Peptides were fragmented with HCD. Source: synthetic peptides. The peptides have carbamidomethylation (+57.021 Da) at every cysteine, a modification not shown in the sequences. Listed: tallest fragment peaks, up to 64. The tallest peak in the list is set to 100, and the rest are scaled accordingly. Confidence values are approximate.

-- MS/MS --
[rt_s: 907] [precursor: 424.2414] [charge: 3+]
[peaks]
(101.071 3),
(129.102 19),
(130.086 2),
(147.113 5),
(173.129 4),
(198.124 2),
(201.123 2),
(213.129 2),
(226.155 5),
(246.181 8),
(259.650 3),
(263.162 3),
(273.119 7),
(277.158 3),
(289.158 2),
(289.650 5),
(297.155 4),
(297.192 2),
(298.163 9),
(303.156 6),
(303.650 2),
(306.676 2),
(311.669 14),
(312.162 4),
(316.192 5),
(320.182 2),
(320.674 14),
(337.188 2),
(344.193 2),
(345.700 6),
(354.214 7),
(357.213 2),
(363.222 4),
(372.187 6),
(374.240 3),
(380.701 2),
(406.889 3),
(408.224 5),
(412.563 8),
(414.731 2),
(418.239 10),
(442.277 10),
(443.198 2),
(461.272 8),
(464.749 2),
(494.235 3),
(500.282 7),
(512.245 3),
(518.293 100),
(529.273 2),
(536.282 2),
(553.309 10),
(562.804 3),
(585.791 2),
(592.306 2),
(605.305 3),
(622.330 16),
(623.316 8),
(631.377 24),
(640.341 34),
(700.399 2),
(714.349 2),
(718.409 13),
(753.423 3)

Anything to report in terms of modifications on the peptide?
No.

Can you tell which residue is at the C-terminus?
Lysine, i.e. K.

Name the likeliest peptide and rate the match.
KPAQQSLGSQVK, probability 99%

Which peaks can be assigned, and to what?
101.071 -> Imm-Q | 129.102 -> y(1)-H2O | 130.086 -> y(1)-NH3 | 147.113 -> y(1) | 173.129 -> internal-SL-CO | 201.123 -> internal-SL | 213.129 -> b(4)²⁺ | 226.155 -> b(2) | 246.181 -> y(2) | 259.650 -> y(5)²⁺ | 273.119 -> internal-GSQ | 277.158 -> b(5)²⁺ | 297.155 -> internal-PAQ | 297.192 -> b(3) | 311.669 -> b(6)-H2O²⁺ | 312.162 -> b(6)-NH3²⁺ | 316.192 -> y(6)²⁺ | 320.674 -> b(6)²⁺ | 357.213 -> y(3)-NH3 | 372.187 -> internal-GSQV | 374.240 -> y(3) | 408.224 -> b(4)-NH3 | 414.731 -> y(8)-H2O²⁺ | 418.239 -> parent-H2O³⁺ | 461.272 -> y(4) | 500.282 -> y(5)-H2O | 512.245 -> internal-PAQQS | 518.293 -> y(5) | 536.282 -> b(5)-NH3 | 553.309 -> b(5) | 562.804 -> b(11)²⁺ | 622.330 -> b(6)-H2O | 623.316 -> b(6)-NH3 | 631.377 -> y(6) | 640.341 -> b(6) | 700.399 -> y(7)-H2O | 718.409 -> y(7) | 753.423 -> b(7)

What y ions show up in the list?
y1, y2, y3, y4, y5, y6 and y7.